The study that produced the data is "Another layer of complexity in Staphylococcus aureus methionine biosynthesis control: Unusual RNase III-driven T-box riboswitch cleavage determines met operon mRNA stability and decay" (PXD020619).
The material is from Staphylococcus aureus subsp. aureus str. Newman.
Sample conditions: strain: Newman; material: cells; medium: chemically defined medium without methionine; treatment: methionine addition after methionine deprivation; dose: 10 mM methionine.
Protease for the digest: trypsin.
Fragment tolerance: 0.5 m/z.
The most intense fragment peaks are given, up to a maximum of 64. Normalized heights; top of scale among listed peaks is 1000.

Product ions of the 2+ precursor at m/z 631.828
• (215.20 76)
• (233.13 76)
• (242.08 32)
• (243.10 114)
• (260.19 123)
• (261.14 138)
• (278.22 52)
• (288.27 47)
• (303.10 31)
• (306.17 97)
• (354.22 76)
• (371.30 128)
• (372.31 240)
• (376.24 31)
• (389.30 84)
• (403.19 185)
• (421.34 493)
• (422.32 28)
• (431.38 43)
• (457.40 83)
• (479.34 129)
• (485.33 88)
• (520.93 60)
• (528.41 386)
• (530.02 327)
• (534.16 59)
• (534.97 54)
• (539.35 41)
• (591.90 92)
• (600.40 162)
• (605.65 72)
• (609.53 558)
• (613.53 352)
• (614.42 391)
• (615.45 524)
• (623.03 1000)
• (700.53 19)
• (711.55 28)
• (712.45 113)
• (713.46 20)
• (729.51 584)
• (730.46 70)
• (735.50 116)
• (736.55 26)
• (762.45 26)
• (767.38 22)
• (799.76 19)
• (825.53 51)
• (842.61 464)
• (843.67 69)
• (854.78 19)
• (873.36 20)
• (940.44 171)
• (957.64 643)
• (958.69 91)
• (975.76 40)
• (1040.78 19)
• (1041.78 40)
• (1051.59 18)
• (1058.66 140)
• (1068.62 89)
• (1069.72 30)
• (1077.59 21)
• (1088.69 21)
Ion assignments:
| m/z | ion |
|---|---|
| 431.38 | y3+ +QKR |
| 528.41 | y4+ +P |
| 615.45 | y5+ +S |
| 729.51 | y6+ +N |
| 842.61 | y7+ +L |
| 957.64 | y8+ +D |
| 479.34 | y8++ |
| 1058.66 | y9+ +T |
| 530.02 | y9++ |
| 306.17 | b2+ +(+57.02)-FT |
| 421.34 | b3+ +D |
| 735.50 | b6+ +LNS |
| 1088.69 | b9+ +PQK |
| 711.55 | y6-H2O+ |
| 712.45 | y6-NH3+ |
| 825.53 | y7-NH3+ |
| 288.27 | b2-H2O+ |
| 403.19 | b3-H2O+ |
| 278.22 | a2+ |
| 623.03 | p-H2O++ |
| 422.32 | b3+ M+1 |
| 713.46 | y6-NH3+ M+1 |
| 730.46 | y6+ M+1 |
| 736.55 | b6+ M+1 |
| 843.67 | y7+ M+1 |
| 958.69 | y8+ M+1 |
Interpretation: (+57.02)-FTDLNSPQKR - 0.90
Elemental formula: C54H87N17O18 | Monoisotopic mass: 1261.6415 Da | Cleavages seen: 8 of 9 | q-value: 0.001 | From protein: Small ribosomal subunit protein uS12 (rpsL, A6QEJ7) | Residues: 35-44 | Order not shown by the fragments: Q8-K9